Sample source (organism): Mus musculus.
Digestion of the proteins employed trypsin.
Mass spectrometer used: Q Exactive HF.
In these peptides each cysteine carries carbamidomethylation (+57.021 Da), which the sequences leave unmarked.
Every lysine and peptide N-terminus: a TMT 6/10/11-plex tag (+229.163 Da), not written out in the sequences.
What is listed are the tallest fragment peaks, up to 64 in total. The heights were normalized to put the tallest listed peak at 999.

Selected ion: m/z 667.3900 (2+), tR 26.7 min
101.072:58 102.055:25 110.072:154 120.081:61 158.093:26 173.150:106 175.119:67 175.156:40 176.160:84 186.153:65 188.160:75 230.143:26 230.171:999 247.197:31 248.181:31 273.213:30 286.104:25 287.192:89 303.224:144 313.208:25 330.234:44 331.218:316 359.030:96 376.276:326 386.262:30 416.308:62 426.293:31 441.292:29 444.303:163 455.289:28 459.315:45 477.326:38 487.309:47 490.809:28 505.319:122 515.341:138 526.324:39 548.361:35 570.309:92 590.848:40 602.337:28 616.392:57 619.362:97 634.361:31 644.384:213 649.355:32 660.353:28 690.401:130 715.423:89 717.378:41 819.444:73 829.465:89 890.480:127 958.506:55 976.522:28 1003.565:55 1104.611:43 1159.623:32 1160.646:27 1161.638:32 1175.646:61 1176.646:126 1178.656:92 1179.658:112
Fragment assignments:
376.28 y1
505.32 y2
619.36 y3
690.40 y4
819.44 y5
890.48 y6
1003.57 y7
331.22 b1
444.30 b2
515.34 b3
644.38 b4
715.42 b5
829.47 b6
958.51 b7
487.31 y2-18
602.34 y3-17
426.29 b2-18
303.22 a1
416.31 a2
616.39 a4
102.06 imm. E
230.17 whole tag
Best hit: TIAEANEK
Estimated probability: 0.99
Formula: C52[13C]8H102N12[15N]2O19
Theoretical neutral mass: 1332.7655 Da
Precursor error: -0.0 ppm
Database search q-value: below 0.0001
Protein's organism: Mus musculus
Residues the ladder does not order: none